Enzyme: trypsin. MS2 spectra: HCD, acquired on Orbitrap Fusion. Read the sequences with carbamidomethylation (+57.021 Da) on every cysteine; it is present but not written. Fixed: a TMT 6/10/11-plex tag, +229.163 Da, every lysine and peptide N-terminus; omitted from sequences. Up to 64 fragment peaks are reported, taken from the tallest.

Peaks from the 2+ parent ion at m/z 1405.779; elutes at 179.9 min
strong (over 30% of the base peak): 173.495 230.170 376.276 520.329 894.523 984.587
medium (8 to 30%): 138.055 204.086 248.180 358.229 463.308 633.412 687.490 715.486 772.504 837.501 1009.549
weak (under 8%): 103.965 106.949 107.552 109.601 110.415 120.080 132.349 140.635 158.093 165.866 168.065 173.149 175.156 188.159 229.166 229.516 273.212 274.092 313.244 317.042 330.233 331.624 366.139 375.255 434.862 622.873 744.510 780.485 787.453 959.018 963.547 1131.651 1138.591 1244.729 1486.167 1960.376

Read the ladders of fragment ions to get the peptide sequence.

Precursor at m/z 1405.779 and 2+, hence neutral mass 2809.543 Da.

Start at 19.018 (water plus a proton) and follow the y series from the C-terminus:
y1 376.276: +357.258 = K(+229.16)
y2 463.308: +87.032 = S
y3 520.329: +57.021 = G
y4 633.412: +113.083 = L/I
y5 780.485: +147.073 = F
y6 837.501: +57.016 = G
y7 894.523: +57.022 = G
y8 1009.549: +115.026 = a mass that would fit D
y9 1138.591: +129.042 = E
MH+ - last y ion: 1671.96 = a gap, not read here

b series from the N-terminal end, starting value H+ (1.007):
b1 358.229: +357.222 = Q with the terminal +229.16
b2 715.486: +357.257 = K(+229.16)
b3 772.504: +57.018 = G
b5 984.587: +212.083 = perhaps D + P (order unknown)
b6 1131.651: +147.064 = F
b7 1244.729: +113.078 = L/I

The complement of y 1138.591 lies 428.24 from b 1244.729: a gap, not read here

The steps fix QKG(212.083 Da)FL(428.24 Da)E(115.026 Da)GGFLGSK, where a mass stands for residues that they leave open. I and L are not distinguished.

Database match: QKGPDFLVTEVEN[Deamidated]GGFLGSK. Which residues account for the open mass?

The gap of 212.083 is PD, calculated 212.080.
The gap of 428.24 is VTEV, calculated 428.227.
The gap of 115.026 is N[Deamidated], calculated 115.027.
Whole peptide: calculated 2809.547 Da, measured 2809.543.

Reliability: 99%
What each peak is:
376.28,y1
463.31,y2
520.33,y3
633.41,y4
780.49,y5
837.50,y6
894.52,y7
1009.55,y8
1138.59,y9
358.23,b1
715.49,b2
772.50,b3
984.59,b5
1131.65,b6
1244.73,b7
787.45,b10^2
959.02,b13^2
330.23,a1
687.49,a2
744.51,a3
120.08,imm. F
230.17,tag ion